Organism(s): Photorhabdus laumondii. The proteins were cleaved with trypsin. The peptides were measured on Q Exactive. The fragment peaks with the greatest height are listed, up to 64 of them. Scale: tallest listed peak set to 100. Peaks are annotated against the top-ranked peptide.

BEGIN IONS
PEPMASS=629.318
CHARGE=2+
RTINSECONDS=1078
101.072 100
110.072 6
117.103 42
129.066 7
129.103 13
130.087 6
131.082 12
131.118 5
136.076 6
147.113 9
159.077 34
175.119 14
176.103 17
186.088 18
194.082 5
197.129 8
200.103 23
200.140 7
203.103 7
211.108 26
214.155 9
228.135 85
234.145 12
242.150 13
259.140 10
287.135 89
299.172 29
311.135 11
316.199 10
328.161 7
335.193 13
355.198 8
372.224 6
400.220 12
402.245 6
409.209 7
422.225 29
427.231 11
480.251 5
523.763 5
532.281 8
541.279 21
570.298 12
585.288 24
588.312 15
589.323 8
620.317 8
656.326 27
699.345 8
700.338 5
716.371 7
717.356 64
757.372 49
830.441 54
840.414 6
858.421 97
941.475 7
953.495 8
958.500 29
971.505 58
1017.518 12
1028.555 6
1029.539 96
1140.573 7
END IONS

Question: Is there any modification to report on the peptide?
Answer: Negative.

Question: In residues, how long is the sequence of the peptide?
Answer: Number of residues: 12.

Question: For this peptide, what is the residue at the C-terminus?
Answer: K, lysine.

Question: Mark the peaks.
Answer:
mz,ion
101.072,immonium Q
858.421,y8
287.135,b3
971.505,y9
757.372,y7
159.077,b2
422.225,y4
656.326,y6
585.288,y5
541.279,y10-H2O++
335.193,y3
129.103,y1-H2O
400.220,b4
234.145,y2
131.082,a2
259.140,a3
147.113,y1
620.317,precursor-H2O++
953.495,y9-H2O
840.414,y8-H2O
136.076,immonium Y
130.087,y1-NH3
372.224,a4

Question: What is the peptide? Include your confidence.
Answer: TGQLTTAYSTSK [99%]
Another precursor seems to contribute: VQAQIQGEQVR [z=2] - y1 175.119, b2 228.135, b3 299.172, y3 402.245, b4 427.231, y5 588.312, y6 716.371, y9 1028.555